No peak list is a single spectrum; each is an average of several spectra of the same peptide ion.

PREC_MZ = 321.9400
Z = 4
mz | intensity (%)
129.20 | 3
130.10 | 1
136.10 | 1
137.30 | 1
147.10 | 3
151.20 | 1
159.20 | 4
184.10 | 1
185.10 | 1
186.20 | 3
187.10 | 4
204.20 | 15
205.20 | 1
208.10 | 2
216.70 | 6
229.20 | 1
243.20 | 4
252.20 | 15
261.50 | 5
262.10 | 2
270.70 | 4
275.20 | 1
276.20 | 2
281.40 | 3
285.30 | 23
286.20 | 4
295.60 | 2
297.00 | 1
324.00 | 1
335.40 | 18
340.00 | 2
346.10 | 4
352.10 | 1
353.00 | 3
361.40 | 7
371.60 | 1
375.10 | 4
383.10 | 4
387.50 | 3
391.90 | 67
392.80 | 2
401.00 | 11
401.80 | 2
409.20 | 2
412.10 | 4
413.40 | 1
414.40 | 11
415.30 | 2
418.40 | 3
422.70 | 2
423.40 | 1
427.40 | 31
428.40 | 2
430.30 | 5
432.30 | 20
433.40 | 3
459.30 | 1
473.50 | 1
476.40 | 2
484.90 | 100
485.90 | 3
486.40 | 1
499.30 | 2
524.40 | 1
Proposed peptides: {"RINRELADLGK": "near certain"}
Elemental formula: C54H97N19O17
Share of listed intensity explained: 67%
Backbone bonds with an ion: 6 of 10
Protein: Ubiquitin-conjugating enzyme E2 4 (ubc4, P46595)
Residues: 5-15
Taxon: Schizosaccharomyces pombe
What each peak is: {"b8++": 484.90, "b6++": 391.90, "b7++": 427.40, "b7+++": 285.30, "y4": 432.30, "b5++": 335.40, "y5++ or b2-H2O": 252.20, "y2": 204.20, "y4 M+1": 433.40, "y1": 147.10}

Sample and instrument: Derived from Schizosaccharomyces pombe. The fragmentation method was CID. Fragment m/z values are accurate only to about 0.5.